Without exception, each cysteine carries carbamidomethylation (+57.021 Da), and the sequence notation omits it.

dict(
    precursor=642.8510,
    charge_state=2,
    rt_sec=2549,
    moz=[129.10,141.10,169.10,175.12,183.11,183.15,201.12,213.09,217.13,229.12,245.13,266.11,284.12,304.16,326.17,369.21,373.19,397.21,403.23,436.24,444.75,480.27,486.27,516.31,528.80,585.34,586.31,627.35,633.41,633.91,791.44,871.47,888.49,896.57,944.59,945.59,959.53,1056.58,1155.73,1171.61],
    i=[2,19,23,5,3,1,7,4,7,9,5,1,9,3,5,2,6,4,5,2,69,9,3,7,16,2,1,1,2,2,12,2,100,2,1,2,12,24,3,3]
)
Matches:
* IDPAPFQLVER (0.99)
Modified residues: none; Monoisotopic mass: 1283.6874 Da; Precursor error: +0.0 ppm; Share of listed intensity explained: 95%; Cleavages seen: 9 of 10; Neutral mass: 1283.687 Da; Stretches of unproven order: F6-Q7
Peak annotations:
internal-PA-CO	141.10
internal-PA	169.10
y1	175.12
a2	201.12
internal-DP	213.09
internal-PF-CO	217.13
b2	229.12
internal-PF	245.13
internal-DPA	284.12
y2	304.16
b3	326.17
a4	369.21
internal-PFQ	373.19
b4	397.21
y3	403.23
y7-NH3²⁺	436.24
y7²⁺	444.75
y8²⁺	480.27
internal-PFQL	486.27
y4	516.31
y9²⁺	528.80
internal-PFQLV	585.34
y10²⁺	586.31
y5-NH3	627.35
y6	791.44
y7-NH3	871.47
y7	888.49
y8	959.53
y9	1056.58
y10	1171.61

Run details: The sample: run type: standard. For these spectra the fragmentation method was HCD. No biological sample was used; the peptides were synthesised.